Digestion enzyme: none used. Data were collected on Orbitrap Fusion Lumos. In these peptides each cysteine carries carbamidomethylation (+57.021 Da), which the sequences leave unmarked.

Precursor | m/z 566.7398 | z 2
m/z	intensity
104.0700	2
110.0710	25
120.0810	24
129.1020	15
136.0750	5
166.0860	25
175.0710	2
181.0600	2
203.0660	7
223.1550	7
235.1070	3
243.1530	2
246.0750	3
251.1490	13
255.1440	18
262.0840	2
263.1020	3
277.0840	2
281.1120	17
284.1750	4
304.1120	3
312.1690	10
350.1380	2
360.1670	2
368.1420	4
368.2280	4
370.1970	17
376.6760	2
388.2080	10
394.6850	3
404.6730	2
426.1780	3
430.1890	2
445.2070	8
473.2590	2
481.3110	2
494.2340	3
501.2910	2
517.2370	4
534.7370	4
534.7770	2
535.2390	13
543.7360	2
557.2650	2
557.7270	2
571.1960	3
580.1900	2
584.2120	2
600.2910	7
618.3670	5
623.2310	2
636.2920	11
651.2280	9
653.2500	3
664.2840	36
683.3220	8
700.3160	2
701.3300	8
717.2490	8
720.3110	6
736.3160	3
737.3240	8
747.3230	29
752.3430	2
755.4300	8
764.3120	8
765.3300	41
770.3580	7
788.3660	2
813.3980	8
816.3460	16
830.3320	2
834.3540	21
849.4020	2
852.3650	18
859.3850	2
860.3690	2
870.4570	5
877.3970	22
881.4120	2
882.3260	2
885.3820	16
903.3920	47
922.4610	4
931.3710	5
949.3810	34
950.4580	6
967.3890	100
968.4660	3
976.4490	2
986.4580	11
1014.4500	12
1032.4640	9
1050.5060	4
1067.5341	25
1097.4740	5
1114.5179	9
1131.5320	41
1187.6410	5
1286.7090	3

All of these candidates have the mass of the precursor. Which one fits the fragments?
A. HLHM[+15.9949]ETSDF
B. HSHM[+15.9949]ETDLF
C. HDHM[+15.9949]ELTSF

The answer is A.

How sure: 99%
Marked peaks: 110.0710 imm. H | 120.0810 imm. F | 166.0860 y1 | 175.0710 SD-CO internal | 203.0660 SD internal | 223.1550 a2 | 251.1490 b2 | 263.1020 y2-H2O | 277.0840 M[+15.9949]E internal | 281.1120 y2 | 304.1120 TSD internal | 368.1420 y3 | 370.1970 b3-H2O | 388.2080 b3 | 517.2370 b4-H2O | 534.7370 prec-CH4SO²⁺ | 535.2390 b4 | 557.7270 prec-H2O²⁺ | 636.2920 a5 | 664.2840 b5 | 701.3300 b6-CH4SO | 747.3230 b6-H2O | 765.3300 b6 | 788.3660 b7-CH4SO | 834.3540 b7-H2O | 852.3650 b7 | 882.3260 y7 | 903.3920 b8-CH4SO | 949.3810 b8-H2O | 967.3890 b8